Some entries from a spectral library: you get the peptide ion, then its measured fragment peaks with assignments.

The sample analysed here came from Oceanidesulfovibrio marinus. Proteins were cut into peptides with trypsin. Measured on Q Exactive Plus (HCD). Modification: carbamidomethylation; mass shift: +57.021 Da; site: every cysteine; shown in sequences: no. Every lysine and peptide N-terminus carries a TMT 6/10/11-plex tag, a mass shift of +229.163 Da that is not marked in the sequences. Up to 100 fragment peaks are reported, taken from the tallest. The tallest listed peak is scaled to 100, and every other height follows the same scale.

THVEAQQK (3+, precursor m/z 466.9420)
101.071 4 Q immonium
102.055 2 E immonium
110.071 14 H immonium
112.087 7
115.087 4
116.071 4
116.812 2
116.816 2
136.076 9
157.108 2
158.092 8
159.100 9
172.087 4
175.086 5
175.119 59
175.128 2
175.156 2
176.159 2
183.076 2
199.050 4
200.102 3
201.098 5
201.123 2
220.644 4
221.452 6
221.466 3
230.170 23 tag ion
232.140 2
233.091 3
234.642 6 b2^2
247.197 3
248.180 16
250.118 4
269.124 3
270.178 2
271.127 2
284.176 5 b3^2
286.151 3
303.177 5
307.694 2
313.494 2
330.233 4
331.217 3 b1
334.701 3
348.697 15 b4^2
358.189 3
358.228 11
361.025 2
362.026 4
363.023 7
364.021 2
367.228 2
376.274 20 y1
384.216 7 b5^2
387.208 3
393.232 4
402.254 8
425.730 2
429.266 13
433.084 2
433.296 5
433.731 12
434.085 4
434.233 100
444.871 2
445.892 3
448.243 5 b6^2
448.895 2
450.258 2
457.224 4
458.255 3
458.743 4
461.264 2 p-17^3
487.240 4
487.306 2 y2-17
504.333 17 y2
515.339 2
520.784 2
521.277 3
529.789 3
544.292 4
561.317 5
567.345 3 b3
576.287 4
615.367 5 y3-17
616.310 3
631.339 9
632.392 5 y3
686.405 2 y4-17
693.347 4
696.387 3 b4
703.431 5 y4
709.329 3
712.342 2
715.373 15
759.398 3
767.424 2 b5
775.382 6
776.385 8
779.392 4
Reliability: high